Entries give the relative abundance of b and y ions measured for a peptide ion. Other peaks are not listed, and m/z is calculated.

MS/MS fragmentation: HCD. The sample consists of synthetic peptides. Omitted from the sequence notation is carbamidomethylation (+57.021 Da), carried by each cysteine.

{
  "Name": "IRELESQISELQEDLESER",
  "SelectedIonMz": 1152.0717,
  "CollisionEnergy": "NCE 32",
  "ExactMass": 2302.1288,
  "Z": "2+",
  "msms": [[633.3203, 100, "y5"], [175.1190, 34, "y1"], [391.1936, 34, "y3"], [641.3617, 27, "b5"], [748.3472, 19, "y6"], [1670.8231, 19, "b14"], [1334.6071, 18, "y11"], [1185.6110, 15, "b10"], [1005.4484, 11, "y8"], [969.5364, 10, "b8"], [1118.5323, 9, "y9"], [1662.7817, 9, "y14"], [270.1924, 5, "b2"], [1298.6951, 5, "b11"], [1555.7963, 4, "b13"], [399.2350, 4, "b3"], [877.3898, 4, "y7"], [1447.6910, 4, "y12"], [520.2361, 4, "y4"], [728.3937, 3, "b6"]]
}

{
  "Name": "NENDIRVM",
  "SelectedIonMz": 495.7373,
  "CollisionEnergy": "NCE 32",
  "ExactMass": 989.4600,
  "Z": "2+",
  "msms": [[747.3818, 100, "y6"], [518.3119, 100, "y4"], [405.2278, 38, "y3"], [633.3389, 37, "y5"], [150.0583, 28, "y1"], [244.0928, 27, "b2"], [876.4244, 11, "y7"], [249.1267, 7, "y2"], [742.3478, 6, "b6"], [473.1627, 4, "b4"], [358.1357, 2, "b3"], [371.6776, 2, "b6++"]]
}

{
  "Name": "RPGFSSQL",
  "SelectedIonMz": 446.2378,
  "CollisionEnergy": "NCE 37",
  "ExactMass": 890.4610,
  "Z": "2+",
  "msms": [[132.1019, 100, "y1"], [632.3151, 90, "b6"], [545.2831, 76, "b5"], [458.2510, 63, "b4"], [311.1826, 51, "b3"], [760.3737, 45, "b7"], [254.1611, 30, "b2"]]
}

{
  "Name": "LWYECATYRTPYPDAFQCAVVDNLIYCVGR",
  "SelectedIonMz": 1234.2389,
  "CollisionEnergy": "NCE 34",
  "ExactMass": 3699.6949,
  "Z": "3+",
  "msms": [[1208.6093, 100, "y10"], [1109.5408, 93, "y9"], [300.1707, 86, "b2"], [654.3028, 76, "y5"], [994.5139, 75, "y8"], [1307.6776, 58, "y11"], [767.3868, 51, "y6"], [491.2395, 41, "y4"], [1538.7454, 40, "y13"], [1378.7147, 37, "y12"], [1604.7202, 32, "b12"], [232.1404, 32, "y2"], [1605.7386, 31, "b26++"], [1344.6041, 24, "b10"], [880.4709, 24, "y7"], [175.1190, 20, "y1"], [1243.5564, 19, "b9"], [1701.7729, 17, "b13"], [331.2088, 15, "y3"], [463.2340, 13, "b3"], [1666.8040, 12, "y14"], [944.4222, 10, "b15++"], [592.2766, 9, "b4"], [1475.2047, 8, "y25++"], [1884.9095, 7, "y16"], [1555.2201, 6, "y26++"], [1816.7999, 6, "b14"], [1439.6862, 5, "y24++"], [1048.9983, 5, "y18++"], [1229.5801, 5, "y21++"], [1685.7539, 5, "b27++"]]
}

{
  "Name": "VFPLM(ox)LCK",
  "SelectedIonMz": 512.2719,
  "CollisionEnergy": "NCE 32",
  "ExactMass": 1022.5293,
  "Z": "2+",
  "msms": [[389.2035, 100, "y6++"], [777.3997, 73, "y6"], [680.3470, 20, "y5"], [567.2629, 19, "y4"], [247.1441, 17, "b2"], [307.1435, 11, "y2"], [420.2275, 9, "y3"], [462.7377, 9, "y7++"], [147.1128, 7, "y1"], [340.6771, 1, "y5++"], [924.4681, 1, "y7"], [344.1969, 1, "b3"]]
}